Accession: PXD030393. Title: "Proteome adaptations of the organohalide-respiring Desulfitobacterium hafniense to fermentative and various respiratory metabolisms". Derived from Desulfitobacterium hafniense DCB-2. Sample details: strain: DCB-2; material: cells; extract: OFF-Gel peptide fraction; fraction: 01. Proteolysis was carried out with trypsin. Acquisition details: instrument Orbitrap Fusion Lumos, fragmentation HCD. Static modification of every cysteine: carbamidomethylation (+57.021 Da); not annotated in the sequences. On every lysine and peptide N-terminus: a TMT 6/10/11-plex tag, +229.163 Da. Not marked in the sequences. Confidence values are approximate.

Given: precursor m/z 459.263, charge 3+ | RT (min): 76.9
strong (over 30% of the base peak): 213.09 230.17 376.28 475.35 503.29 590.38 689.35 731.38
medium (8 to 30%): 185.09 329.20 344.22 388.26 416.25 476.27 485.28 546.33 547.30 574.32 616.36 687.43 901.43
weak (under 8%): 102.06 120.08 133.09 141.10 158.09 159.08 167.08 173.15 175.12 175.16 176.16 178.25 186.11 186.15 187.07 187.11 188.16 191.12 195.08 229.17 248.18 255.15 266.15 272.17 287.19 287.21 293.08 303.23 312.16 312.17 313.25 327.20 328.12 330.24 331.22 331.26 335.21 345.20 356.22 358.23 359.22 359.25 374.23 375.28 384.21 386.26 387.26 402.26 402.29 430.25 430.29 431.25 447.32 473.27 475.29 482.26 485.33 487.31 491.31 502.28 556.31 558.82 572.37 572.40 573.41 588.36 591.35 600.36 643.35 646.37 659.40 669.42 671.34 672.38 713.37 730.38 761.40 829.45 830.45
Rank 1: WSADPDVK - 0.99
Share of listed intensity explained: 70%
Bond coverage: 7 of 7
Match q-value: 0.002
Protein: DUF1330 domain-containing protein (Dhaf_0517, B8FUT8)
Protein positions: 84-91
Precursor neutral mass: 1374.767 Da
Order not shown by the fragments: none
Identified fragments: 159.08 = internal-SA, 185.09 = internal-DP-CO, 187.07 = internal-AD, 213.09 = internal-DP, 230.17 = tag ion, 312.16 = internal-PDV, 328.12 = internal-DPD, 335.21 = y4-H2O++, 344.22 = y4++, 359.25 = y1-NH3, 376.28 = y1, 388.26 = a1, 416.25 = b1, 475.29 = a2, 475.35 = y2, 485.28 = b2-H2O, 503.29 = b2, 546.33 = a3, 556.31 = b3-H2O, 572.37 = y3-H2O, 574.32 = b3, 590.38 = y3, 669.42 = y4-H2O, 671.34 = b4-H2O, 687.43 = y4, 689.35 = b4, 901.43 = b6